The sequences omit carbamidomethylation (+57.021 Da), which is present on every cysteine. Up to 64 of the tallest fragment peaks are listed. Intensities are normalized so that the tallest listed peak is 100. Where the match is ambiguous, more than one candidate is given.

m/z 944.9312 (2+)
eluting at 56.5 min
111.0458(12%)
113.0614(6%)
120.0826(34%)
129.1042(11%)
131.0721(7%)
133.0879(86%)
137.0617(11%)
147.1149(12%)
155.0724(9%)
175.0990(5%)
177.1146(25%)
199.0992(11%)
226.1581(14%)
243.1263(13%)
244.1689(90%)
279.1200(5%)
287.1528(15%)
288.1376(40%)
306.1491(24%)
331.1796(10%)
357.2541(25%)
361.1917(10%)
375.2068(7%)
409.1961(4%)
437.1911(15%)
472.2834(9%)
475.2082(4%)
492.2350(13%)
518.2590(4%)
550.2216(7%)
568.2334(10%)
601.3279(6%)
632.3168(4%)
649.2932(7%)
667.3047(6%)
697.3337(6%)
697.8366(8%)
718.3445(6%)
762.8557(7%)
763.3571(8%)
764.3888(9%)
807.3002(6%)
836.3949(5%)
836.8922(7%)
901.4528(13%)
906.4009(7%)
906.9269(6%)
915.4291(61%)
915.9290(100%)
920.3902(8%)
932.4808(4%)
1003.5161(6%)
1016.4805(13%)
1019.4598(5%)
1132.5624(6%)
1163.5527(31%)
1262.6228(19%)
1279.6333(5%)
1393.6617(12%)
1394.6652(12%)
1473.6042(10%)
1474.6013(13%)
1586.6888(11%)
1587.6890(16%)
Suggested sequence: EMSDFFEATLAENADAK
Estimated probability: 90%
Molecular formula: C81H121N19O31S | Calculated monoisotopic mass: 1887.8197 Da | Precursor mass error: +14.9 ppm | Share of listed intensity explained: 10% | Protein match: Aspartyl/glutamyl-tRNA(Asn/Gln) amidotransferase subunit B (gatB, A0A2R7ZYQ8) | Protein's organism: Carnobacterium divergens
Peak identities: 147.1149 [y1]; 518.2590 [y5]; 718.3445 [y7]; 932.4808 [y9]; 1003.5161 [y10]; 1132.5624 [y11]; 1279.6333 [y12]; 129.1042 [y1-H2O]; 762.8557 [y14-NH3++]; 120.0826 [imm(F)]; 763.3571 [y14-NH3++ M+1]

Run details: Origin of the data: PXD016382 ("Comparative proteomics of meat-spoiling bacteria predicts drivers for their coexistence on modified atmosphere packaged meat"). Experimental condition: material: bacterial cells; medium: meat simulation medium; time: exponential growth phase. Digested with trypsin. Fragmentation by HCD; spectra measured on Q Exactive HF-X.